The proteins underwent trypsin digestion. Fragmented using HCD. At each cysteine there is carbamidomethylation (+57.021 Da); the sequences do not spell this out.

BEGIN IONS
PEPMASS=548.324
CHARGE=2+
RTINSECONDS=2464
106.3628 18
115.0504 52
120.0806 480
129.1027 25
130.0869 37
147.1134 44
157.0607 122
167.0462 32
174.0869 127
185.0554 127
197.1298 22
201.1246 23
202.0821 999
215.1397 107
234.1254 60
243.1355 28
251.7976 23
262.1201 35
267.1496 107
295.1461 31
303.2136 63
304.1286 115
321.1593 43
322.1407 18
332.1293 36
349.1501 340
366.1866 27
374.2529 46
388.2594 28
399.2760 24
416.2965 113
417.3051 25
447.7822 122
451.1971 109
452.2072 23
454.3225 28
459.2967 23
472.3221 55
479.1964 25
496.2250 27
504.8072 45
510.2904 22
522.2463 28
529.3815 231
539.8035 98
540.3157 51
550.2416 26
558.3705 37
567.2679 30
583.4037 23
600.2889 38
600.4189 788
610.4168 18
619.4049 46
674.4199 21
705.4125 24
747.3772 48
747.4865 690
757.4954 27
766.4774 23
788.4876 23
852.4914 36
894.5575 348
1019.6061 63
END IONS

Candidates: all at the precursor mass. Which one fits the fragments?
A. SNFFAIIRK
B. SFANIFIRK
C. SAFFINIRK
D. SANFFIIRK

Answer: A

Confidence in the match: probable
Explained peaks: 120.0806 is imm F, 129.1027 is y1-H2O, 130.0869 is y1-NH3, 147.1134 is y1, 174.0869 is a2, 185.0554 is b2-NH3, 202.0821 is b2, 234.1254 is internal NF-CO, 262.1201 is internal NF, 267.1496 is internal FF-CO, 295.1461 is internal FF, 303.2136 is y2, 321.1593 is a3, 349.1501 is b3, 399.2760 is y3-NH3, 416.2965 is y3, 447.7822 is y7^2, 479.1964 is b4-NH3, 496.2250 is b4, 504.8072 is y8^2, 529.3815 is y4, 539.8035 is precursor-NH3^2, 600.4189 is y5, 747.4865 is y6, 894.5575 is y7